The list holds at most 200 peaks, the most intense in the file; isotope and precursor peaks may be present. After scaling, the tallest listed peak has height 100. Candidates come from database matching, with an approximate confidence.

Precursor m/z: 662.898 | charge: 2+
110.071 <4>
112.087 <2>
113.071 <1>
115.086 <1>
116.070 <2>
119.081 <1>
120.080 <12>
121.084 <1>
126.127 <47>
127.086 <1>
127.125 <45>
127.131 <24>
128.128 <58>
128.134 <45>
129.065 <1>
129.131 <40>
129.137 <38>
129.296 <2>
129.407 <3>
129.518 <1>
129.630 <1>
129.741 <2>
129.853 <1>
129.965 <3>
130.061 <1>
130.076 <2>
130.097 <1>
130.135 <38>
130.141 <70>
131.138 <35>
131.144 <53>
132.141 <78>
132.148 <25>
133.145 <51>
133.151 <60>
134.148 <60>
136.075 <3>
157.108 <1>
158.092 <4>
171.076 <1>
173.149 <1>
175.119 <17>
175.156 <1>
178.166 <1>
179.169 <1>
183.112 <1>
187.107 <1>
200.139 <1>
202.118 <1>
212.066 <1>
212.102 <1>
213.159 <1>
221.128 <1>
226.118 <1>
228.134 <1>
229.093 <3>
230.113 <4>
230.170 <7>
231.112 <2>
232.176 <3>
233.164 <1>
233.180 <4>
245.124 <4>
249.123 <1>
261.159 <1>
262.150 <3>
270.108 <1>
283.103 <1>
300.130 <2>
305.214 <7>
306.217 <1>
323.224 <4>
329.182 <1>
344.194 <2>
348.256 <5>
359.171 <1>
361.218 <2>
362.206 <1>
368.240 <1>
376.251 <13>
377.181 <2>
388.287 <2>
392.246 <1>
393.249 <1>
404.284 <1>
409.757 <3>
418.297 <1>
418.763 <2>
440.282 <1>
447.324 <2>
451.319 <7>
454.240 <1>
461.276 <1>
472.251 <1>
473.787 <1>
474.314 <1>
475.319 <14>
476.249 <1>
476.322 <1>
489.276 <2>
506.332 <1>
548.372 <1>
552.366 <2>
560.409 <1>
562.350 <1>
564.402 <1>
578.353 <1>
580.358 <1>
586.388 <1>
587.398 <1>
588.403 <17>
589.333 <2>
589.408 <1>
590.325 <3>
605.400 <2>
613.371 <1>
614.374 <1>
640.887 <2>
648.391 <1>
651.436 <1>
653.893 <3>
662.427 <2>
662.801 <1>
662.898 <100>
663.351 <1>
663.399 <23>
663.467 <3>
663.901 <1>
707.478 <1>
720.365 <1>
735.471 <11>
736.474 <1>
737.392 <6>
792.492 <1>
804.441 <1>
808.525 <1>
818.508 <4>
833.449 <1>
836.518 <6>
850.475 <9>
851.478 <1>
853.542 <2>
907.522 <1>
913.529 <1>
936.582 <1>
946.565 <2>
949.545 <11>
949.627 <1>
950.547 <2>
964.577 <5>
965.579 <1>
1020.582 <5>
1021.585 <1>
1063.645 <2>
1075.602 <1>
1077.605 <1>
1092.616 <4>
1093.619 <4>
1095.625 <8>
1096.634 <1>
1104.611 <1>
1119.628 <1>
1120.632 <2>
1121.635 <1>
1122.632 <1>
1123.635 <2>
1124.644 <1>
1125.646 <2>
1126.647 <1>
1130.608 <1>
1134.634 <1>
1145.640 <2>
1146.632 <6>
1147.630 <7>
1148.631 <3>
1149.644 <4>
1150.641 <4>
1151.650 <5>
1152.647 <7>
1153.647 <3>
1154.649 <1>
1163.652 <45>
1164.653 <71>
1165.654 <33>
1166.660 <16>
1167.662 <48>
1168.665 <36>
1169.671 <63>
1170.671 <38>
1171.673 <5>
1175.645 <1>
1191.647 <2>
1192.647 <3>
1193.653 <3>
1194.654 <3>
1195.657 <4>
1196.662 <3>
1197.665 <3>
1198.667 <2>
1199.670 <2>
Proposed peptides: {"(tmtpro)-AVIFTQVSR": "99%"}
Mods: a TMTpro tag on the N-terminus | Molecular formula: C54[13C]7H102N14[15N]2O16 | Backbone bonds with an ion: 8 of 8 | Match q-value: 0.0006 | Neutral mass: 1323.781 Da | Order not shown by the fragments: none
Annotation: 662.898 (precursor++); 132.141 (tag reporter); 130.141 (tag reporter); 134.148 (tag reporter); 133.151 (tag reporter); 128.128 (tag reporter); 131.144 (tag reporter); 133.145 (tag reporter); 126.127 (tag reporter); 128.134 (tag reporter); 127.125 (tag reporter); 129.131 (tag reporter); 130.135 (tag reporter); 129.137 (tag reporter); 131.138 (tag reporter); 132.148 (tag reporter); 127.131 (tag reporter); 663.399 (precursor++ isotope); 588.403 (b3+); 175.119 (y1+); 475.319 (b2+); 376.251 (b1+); 120.080 (immonium F); 735.471 (b4+); 949.545 (y8+); 850.475 (y7+); 305.214 (tag ion); 836.518 (b5+); 737.392 (y6+); 964.577 (b6+); 348.256 (a1+); 158.092 (y1-NH3+); 245.124 (y2-NH3+); 818.508 (b5-H2O+); 653.893 (precursor-H2O++); 590.325 (y5+); 262.150 (y2+); 377.181 (internal-FTQ); 489.276 (y4+); 946.565 (b6-H2O+); 112.087 (immonium R-NH3); 344.194 (y3-NH3+); 361.218 (y3+); 950.547 (y8+ isotope); 447.324 (a2+); 1063.645 (b7+); 851.478 (y7+ isotope); 472.251 (y4-NH3+); 720.365 (y6-NH3+); 329.182 (internal-TQV); 476.322 (b2+ isotope); 359.171 (internal-FTQ-H2O); 736.474 (b4+ isotope); 476.249 (internal-FTQV); 663.901 (precursor++ 2nd isotope); 560.409 (a3+); 589.408 (b3+ isotope); 707.478 (a4+); 157.108 (y1-H2O+); 461.276 (internal-VIFT); 808.525 (a5+); 936.582 (a6+); 965.579 (b6+ isotope); 362.206 (internal-IFT); 121.084 (immonium F isotope); 306.217 (tag ion isotope); 833.449 (y7-NH3+)

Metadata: Organism(s): Homo sapiens. enzyme=trypsin. The instrument in this experiment was Orbitrap Exploris 480; ions were fragmented by HCD.